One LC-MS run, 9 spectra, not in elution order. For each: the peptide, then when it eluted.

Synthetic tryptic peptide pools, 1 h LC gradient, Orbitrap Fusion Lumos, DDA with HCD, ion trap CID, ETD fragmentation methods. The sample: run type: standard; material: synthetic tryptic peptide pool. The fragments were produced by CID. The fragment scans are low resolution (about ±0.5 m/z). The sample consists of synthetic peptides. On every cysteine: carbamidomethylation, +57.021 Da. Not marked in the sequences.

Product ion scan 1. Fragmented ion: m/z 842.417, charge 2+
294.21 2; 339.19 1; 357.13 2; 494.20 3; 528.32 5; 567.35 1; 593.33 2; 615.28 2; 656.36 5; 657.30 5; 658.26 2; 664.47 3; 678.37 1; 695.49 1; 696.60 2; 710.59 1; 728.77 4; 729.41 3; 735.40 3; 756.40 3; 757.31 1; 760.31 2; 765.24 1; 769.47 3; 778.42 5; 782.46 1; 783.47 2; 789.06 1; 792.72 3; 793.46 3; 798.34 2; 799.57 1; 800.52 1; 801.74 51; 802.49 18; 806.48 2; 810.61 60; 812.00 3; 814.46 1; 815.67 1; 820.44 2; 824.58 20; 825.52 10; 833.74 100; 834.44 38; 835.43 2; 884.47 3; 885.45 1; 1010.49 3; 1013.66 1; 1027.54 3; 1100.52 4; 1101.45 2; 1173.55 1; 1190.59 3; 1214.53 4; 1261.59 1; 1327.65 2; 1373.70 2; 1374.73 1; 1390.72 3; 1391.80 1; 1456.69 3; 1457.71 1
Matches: {"QVELNSEKVYAEM[Oxidation]K": "99%"}
Fragment annotation: y2 = 294.21, y4 = 494.20, y5 = 657.30, y5 13C = 658.26, y11^2+ = 664.47, y12^2+ = 728.77, y6 = 756.40, y6 13C = 757.31, y13^2+ = 778.42, p-18^2+ = 833.74, y7 = 884.47, y7 13C = 885.45, b9-17 = 1010.49, b9 = 1027.54, y9 = 1100.52, y9 13C = 1101.45, b10 = 1190.59, y10 = 1214.53, y11 = 1327.65, b12-17 = 1373.70, b12-17 13C = 1374.73, b12 = 1390.72, b12 13C = 1391.80, y12 = 1456.69, y12 13C = 1457.71
Recorded at 24.0 min

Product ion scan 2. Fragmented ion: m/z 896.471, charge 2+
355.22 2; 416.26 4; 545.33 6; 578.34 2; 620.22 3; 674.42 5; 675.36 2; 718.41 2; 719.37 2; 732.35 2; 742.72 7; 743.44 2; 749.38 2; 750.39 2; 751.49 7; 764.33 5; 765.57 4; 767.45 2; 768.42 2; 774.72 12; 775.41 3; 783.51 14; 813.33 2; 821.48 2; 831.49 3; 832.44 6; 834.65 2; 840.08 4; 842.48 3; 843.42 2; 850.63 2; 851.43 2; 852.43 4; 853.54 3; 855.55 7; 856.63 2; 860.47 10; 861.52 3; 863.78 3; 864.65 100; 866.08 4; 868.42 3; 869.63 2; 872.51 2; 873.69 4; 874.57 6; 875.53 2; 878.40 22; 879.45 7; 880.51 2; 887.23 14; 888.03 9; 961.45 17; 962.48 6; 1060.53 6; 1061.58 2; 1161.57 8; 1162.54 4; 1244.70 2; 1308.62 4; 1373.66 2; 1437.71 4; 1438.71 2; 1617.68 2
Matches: {"LIQEM[Oxidation]TVTWEEKLR": "99%"}
Fragment annotation: b3 = 355.22, y3 = 416.26, y4 = 545.33, y5 = 674.42, y5 13C = 675.36, y11^2+ = 719.37, b6 = 732.35, y12-18^2+ or y12-17^2+ = 774.72, y12^2+ = 783.51, b7-18 = 813.33, b7 = 831.49, y13^2+ = 840.08, y6-18 = 842.48, y6 = 860.47, y6 13C = 861.52, p-18^2+ = 887.23, y7 = 961.45, y7 13C = 962.48, y8 = 1060.53, y8 13C = 1061.58, y9 = 1161.57, y9 13C = 1162.54, y10 = 1308.62, y11 = 1437.71, y11 13C = 1438.71
Recorded at 35.2 min

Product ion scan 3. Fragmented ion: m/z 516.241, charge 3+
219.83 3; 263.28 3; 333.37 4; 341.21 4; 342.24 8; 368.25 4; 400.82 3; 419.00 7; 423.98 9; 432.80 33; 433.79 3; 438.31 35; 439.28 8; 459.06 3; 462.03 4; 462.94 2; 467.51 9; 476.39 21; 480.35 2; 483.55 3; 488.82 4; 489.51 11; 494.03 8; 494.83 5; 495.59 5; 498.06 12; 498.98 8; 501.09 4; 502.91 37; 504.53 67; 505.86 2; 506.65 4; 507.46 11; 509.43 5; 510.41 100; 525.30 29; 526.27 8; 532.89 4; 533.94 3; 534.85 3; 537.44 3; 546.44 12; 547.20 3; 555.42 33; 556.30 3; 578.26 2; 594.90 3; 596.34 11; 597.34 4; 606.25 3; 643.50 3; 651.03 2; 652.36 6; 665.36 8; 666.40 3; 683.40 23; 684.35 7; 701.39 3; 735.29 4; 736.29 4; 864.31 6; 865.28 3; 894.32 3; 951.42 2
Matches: {"KSNEM[Oxidation]EESASPPPK": "99%"}
Fragment annotation: y3 = 341.21, y7^2+ = 342.24, b7-18^2+ or b7-17^2+ = 423.98, b7^2+ = 432.80, y4 = 438.31, y4 13C = 439.28, b8^2+ = 476.39, b9-18^2+ = 502.91, p-18^3+ = 510.41, y5 = 525.30, y5 13C = 526.27, b10-18^2+ = 546.44, b10^2+ = 555.42, y6 = 596.34, y6 13C = 597.34, b5 = 606.25, b12^2+ = 652.36, y7 = 683.40, y7 13C = 684.35, b6 = 735.29, b7 = 864.31, b7 13C = 865.28, b8 = 951.42
Recorded at 10.4 min

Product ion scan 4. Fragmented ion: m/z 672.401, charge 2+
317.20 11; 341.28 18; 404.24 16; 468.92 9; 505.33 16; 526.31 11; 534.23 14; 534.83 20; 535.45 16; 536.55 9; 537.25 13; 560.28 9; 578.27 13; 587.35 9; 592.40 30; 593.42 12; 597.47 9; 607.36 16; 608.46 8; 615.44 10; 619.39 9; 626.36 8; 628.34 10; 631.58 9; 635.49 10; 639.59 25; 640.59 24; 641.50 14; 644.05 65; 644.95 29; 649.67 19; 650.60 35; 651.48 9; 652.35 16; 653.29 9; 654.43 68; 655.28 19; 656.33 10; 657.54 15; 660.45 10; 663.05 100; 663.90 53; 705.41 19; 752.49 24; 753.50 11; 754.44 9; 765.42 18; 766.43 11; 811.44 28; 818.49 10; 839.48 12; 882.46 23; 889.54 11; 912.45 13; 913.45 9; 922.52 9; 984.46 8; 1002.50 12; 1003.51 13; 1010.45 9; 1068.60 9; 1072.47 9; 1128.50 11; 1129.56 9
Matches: {"VELIALISTSAAR": "99%"}
Fragment annotation: y3 = 317.20, y4 = 404.24, y5 = 505.33, b5 = 526.31, y6 = 592.40, y6 13C = 593.42, p-18^2+ = 663.05, y7 = 705.41, b7 = 752.49, b7 13C = 753.50, y8 = 818.49, b8 = 839.48, y9 = 889.54, b9-18 = 922.52, y10 = 1002.50
Recorded at 50.2 min

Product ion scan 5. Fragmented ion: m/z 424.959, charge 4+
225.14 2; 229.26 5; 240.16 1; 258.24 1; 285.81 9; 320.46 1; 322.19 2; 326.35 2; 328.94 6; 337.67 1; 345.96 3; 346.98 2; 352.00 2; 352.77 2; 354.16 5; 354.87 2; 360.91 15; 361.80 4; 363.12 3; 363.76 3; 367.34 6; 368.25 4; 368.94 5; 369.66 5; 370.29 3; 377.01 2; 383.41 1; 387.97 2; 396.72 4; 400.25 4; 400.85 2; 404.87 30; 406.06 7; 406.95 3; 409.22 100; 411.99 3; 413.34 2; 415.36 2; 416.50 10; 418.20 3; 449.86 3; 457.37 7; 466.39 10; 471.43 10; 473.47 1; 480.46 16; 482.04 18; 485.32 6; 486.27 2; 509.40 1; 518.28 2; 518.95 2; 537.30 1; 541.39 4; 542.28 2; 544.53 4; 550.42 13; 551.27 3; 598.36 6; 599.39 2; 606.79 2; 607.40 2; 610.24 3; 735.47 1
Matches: {"SGRAILHSHQQCM[Oxidation]R": "99%"}
Fragment annotation: b4-18 = 354.16, y9^3+ = 404.87, y11^3+ = 466.39, b9-18^2+ = 471.43, b9^2+ = 480.46, y3 or y7^2+ = 482.04, b5 = 485.32, b5 13C = 486.27, y8^2+ = 550.42, b6 = 598.36, b6 13C = 599.39, y4 = 610.24
Recorded at 9.8 min

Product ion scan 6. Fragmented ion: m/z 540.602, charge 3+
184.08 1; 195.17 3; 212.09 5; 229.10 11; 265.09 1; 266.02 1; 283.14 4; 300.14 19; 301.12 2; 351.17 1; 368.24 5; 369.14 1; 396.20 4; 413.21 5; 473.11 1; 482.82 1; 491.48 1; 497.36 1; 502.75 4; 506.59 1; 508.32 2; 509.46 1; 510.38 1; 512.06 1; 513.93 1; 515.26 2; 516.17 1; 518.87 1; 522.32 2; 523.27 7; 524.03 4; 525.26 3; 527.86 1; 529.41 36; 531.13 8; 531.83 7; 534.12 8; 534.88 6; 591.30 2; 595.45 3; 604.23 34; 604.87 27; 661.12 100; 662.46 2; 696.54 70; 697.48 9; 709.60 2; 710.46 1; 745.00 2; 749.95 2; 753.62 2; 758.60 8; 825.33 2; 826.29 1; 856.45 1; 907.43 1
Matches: {"NNAIEPRSFSQNSR": "99%"}
Fragment annotation: b2-17 = 212.09, b2 = 229.10, b3-17 = 283.14, b3 = 300.14, b4-17 = 396.20, y13^3+ = 502.75, y9-18^2+ or y9-17^2+ = 531.13, y5 = 591.30, y10^2+ = 604.23, y11^2+ = 661.12, y12^2+ = 696.54, y13^2+ = 753.62
Recorded at 20.9 min

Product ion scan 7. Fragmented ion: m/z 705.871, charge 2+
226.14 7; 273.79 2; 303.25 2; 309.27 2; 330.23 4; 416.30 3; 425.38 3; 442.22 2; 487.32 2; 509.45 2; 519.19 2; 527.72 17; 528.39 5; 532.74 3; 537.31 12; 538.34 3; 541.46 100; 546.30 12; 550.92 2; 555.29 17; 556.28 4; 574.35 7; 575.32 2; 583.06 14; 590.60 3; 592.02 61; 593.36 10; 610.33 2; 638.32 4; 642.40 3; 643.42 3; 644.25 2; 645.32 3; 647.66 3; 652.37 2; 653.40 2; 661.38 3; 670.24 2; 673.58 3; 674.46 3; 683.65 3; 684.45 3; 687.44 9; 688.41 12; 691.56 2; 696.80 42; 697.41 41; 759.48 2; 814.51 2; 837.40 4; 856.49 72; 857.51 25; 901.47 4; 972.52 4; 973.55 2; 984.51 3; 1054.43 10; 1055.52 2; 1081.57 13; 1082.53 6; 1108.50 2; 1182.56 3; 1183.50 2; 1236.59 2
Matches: {"VETPQPGGASALQR": "99%"}
Fragment annotation: y2 = 303.25, b3 = 330.23, y3 = 416.30, y4 = 487.32, b5-18 = 537.31, y11^2+ = 541.46, b5 = 555.29, y5 = 574.35, y5 13C = 575.32, y12-18^2+ = 583.06, y12^2+ = 592.02, y6 = 645.32, b6 = 652.37, p-18^2+ = 696.80, b9 = 837.40, y9 = 856.49, y9 13C = 857.51, y10 = 984.51, y11 = 1081.57, y11 13C = 1082.53, y12 = 1182.56, y12 13C = 1183.50, b13 = 1236.59
Recorded at 23.1 min

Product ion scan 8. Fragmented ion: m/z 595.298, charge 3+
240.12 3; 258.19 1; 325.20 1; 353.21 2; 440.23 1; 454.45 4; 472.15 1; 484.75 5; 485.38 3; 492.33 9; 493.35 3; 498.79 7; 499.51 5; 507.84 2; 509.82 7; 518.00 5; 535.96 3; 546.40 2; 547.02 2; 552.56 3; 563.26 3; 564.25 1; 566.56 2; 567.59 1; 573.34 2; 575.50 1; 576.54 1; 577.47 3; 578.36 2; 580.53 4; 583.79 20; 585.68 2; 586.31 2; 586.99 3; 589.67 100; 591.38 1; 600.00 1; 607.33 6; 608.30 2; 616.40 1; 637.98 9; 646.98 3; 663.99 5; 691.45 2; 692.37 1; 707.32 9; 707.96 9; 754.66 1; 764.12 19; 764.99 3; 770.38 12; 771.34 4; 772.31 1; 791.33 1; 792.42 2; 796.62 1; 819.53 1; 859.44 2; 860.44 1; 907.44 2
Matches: {"EQLSKQYHYDFGLR": "99%"}
Fragment annotation: b2-18 = 240.12, y7^2+ = 454.45, y4 = 492.33, y4 13C = 493.35, b8^2+ = 507.84, y8^2+ = 535.96, y5 = 607.33, y5 13C = 608.30, b10-18^2+ = 637.98, b10^2+ = 646.98, y10^2+ = 663.99, y11^2+ = 707.32, y12^2+ = 764.12, y6 = 770.38, y6 13C = 771.34, b7-18 = 859.44, b7-18 13C = 860.44
Recorded at 30.9 min

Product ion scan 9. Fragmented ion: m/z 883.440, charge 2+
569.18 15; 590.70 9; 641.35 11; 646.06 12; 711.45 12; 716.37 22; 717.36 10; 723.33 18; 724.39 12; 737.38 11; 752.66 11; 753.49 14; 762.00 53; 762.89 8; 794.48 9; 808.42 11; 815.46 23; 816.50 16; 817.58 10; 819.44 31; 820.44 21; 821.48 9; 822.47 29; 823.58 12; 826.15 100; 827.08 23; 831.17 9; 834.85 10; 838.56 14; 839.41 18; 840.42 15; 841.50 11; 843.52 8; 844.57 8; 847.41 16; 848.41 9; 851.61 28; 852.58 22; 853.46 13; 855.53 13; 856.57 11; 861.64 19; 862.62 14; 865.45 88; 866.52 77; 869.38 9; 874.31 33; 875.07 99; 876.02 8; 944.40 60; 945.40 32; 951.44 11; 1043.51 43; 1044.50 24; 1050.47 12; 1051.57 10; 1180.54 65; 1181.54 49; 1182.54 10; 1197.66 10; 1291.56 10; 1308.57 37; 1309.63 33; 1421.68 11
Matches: {"DKTIQHVEVFCYAR": "99%"}
Fragment annotation: y4 = 569.18, y11^2+ = 711.45, y5 = 716.37, y5 13C = 717.36, b6 = 723.33, y12^2+ = 762.00, a7 = 794.48, y6 = 815.46, y6 13C = 816.50, b7 = 822.47, b7 13C = 823.58, y13^2+ = 826.15, p-18^2+ = 874.31, y7 = 944.40, y7 13C = 945.40, b8 = 951.44, y8 = 1043.51, y8 13C = 1044.50, b9 = 1050.47, y9 = 1180.54, y9 13C = 1181.54, b10 = 1197.66, y10-17 = 1291.56, y10 = 1308.57, y10 13C = 1309.63, y11 = 1421.68
Recorded at 30.9 min